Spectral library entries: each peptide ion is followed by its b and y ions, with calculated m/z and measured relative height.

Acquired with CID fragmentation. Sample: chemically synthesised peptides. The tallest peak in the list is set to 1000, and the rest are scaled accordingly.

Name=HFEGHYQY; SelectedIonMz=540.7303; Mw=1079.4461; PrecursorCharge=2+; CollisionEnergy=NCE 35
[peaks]
{182.081, 90} "y1"
{285.135, 40} "b2"
{304.632, 20} "b5²⁺"
{310.140, 50} "y2"
{386.164, 50} "b6²⁺"
{414.177, 10} "b3"
{450.193, 1000} "b7²⁺"
{471.199, 230} "b4"
{472.201, 80} "y7²⁺"
{473.203, 70} "y3"
{608.258, 90} "b5"
{610.262, 20} "y4"
{667.283, 20} "y5"
{771.321, 160} "b6"
{796.326, 40} "y6"
{899.379, 70} "b7"
{943.394, 50} "y7"

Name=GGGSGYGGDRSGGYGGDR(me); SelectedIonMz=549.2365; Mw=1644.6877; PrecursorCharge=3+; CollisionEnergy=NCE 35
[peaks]
{189.135, 10} "y1"
{259.104, 30} "b4"
{316.125, 20} "b5"
{418.204, 70} "y4"
{432.683, 10} "b10²⁺"
{469.726, 70} "y9²⁺"
{476.199, 10} "b11²⁺"
{479.188, 80} "b6"
{527.239, 60} "y10²⁺"
{533.221, 20} "b13²⁺"
{536.210, 20} "b7"
{555.750, 60} "y11²⁺"
{581.268, 10} "y5"
{584.260, 1000} "y12²⁺"
{614.753, 50} "b14²⁺"
{638.289, 20} "y6"
{643.263, 20} "b15²⁺"
{665.792, 320} "y13²⁺"
{694.303, 480} "y14²⁺"
{695.311, 40} "y7"
{729.287, 40} "b17²⁺"
{737.819, 70} "y15²⁺"
{766.330, 40} "y16²⁺"
{782.343, 10} "y8"

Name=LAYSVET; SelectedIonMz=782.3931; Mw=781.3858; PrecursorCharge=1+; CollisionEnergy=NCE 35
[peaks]
{249.108, 20} "y2"
{348.192, 50} "b3"
{435.209, 130} "y4"
{534.292, 650} "b5"
{598.272, 220} "y5"
{663.335, 1000} "b6"
{669.309, 30} "y6"

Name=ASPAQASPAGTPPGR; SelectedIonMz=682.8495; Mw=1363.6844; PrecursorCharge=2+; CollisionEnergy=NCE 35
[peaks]
{327.166, 20} "b4"
{329.193, 20} "y3"
{420.222, 20} "y9²⁺"
{426.246, 600} "y4"
{455.225, 50} "b5"
{519.770, 10} "y11²⁺"
{526.262, 120} "b6"
{527.294, 50} "y5"
{584.315, 50} "y6"
{603.815, 1000} "y13²⁺"
{613.294, 130} "b7"
{647.331, 20} "y14²⁺"
{655.352, 40} "y7"
{752.405, 340} "y8"
{781.384, 50} "b9"
{838.405, 20} "b10"
{839.437, 270} "y9"
{910.474, 150} "y10"
{939.453, 400} "b11"
{1038.533, 60} "y11"
{1109.570, 10} "y12"
{1190.580, 10} "b14"

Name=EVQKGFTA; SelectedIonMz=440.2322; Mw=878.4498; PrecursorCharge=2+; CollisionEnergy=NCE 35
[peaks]
{191.103, 1000} "y2"
{229.118, 95} "b2"
{326.177, 214} "y6²⁺"
{338.171, 48} "y3"
{345.184, 24} "b6²⁺"
{357.177, 24} "b3"
{395.193, 405} "y4"
{523.287, 381} "y5"
{651.346, 214} "y6"
{689.362, 71} "b6"
{790.409, 48} "b7"

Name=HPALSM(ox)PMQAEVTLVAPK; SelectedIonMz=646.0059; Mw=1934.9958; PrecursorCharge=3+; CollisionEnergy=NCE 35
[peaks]
{235.119, 20} "b2"
{244.166, 110} "y2"
{315.203, 290} "y3"
{327.157, 10} "b6²⁺"
{375.684, 130} "b7²⁺"
{414.271, 90} "y4"
{419.240, 20} "b4"
{428.761, 10} "y8²⁺"
{441.204, 100} "b8²⁺"
{464.279, 40} "y9²⁺"
{505.233, 190} "b9²⁺"
{506.272, 40} "b5"
{527.355, 90} "y5"
{528.308, 80} "y10²⁺"
{540.752, 180} "b10²⁺"
{605.273, 270} "b11²⁺"
{628.403, 250} "y6"
{653.308, 190} "b6"
{654.807, 110} "b12²⁺"
{705.331, 170} "b13²⁺"
{727.471, 160} "y7"
{761.873, 220} "b14²⁺"
{811.407, 1000} "b15²⁺"
{846.926, 510} "b16²⁺"
{851.449, 30} "y16²⁺"
{856.514, 160} "y8"
{881.401, 50} "b8"
{927.551, 220} "y9"
{1009.459, 30} "b9"
{1055.609, 240} "y10"
{1080.496, 10} "b10"

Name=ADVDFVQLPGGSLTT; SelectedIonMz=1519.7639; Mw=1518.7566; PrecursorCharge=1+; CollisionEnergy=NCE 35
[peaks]
{632.325, 1000} "y7"
{647.304, 20} "b6"
{745.409, 210} "y8"
{775.362, 30} "b7"
{873.468, 170} "y9"
{888.446, 390} "b8"
{972.536, 40} "y10"
{985.499, 20} "b9"
{1042.520, 30} "b10"
{1099.542, 60} "b11"
{1119.604, 30} "y11"
{1186.574, 120} "b12"
{1234.631, 10} "y12"
{1299.658, 180} "b13"
{1333.700, 10} "y13"
{1400.706, 300} "b14"

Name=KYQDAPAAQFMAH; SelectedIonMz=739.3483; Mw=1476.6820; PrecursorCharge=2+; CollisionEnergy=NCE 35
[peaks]
{227.114, 50} "y2"
{292.166, 90} "b2"
{358.154, 60} "y3"
{420.224, 70} "b3"
{423.211, 10} "b8²⁺"
{436.708, 20} "y8²⁺"
{472.226, 40} "y9²⁺"
{487.241, 30} "b9²⁺"
{505.223, 130} "y4"
{535.251, 340} "b4"
{560.775, 50} "b10²⁺"
{593.769, 20} "y11²⁺"
{606.288, 330} "b5"
{626.295, 40} "b11²⁺"
{633.281, 70} "y5"
{661.814, 90} "b12²⁺"
{675.301, 160} "y12²⁺"
{703.341, 30} "b6"
{704.318, 110} "y6"
{774.378, 60} "b7"
{775.356, 60} "y7"
{845.415, 100} "b8"
{872.408, 1000} "y8"
{943.445, 500} "y9"
{973.474, 160} "b9"
{1058.472, 250} "y10"
{1120.542, 140} "b10"
{1186.531, 90} "y11"
{1251.583, 200} "b11"
{1322.620, 530} "b12"
{1349.594, 130} "y12"

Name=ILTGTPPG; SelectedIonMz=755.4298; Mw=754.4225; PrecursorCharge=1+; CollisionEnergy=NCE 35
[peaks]
{270.145, 1000} "y3"
{371.193, 20} "y4"
{428.214, 20} "y5"
{486.292, 80} "b5"
{529.262, 120} "y6"
{583.345, 80} "b6"
{642.346, 20} "y7"
{680.398, 30} "b7"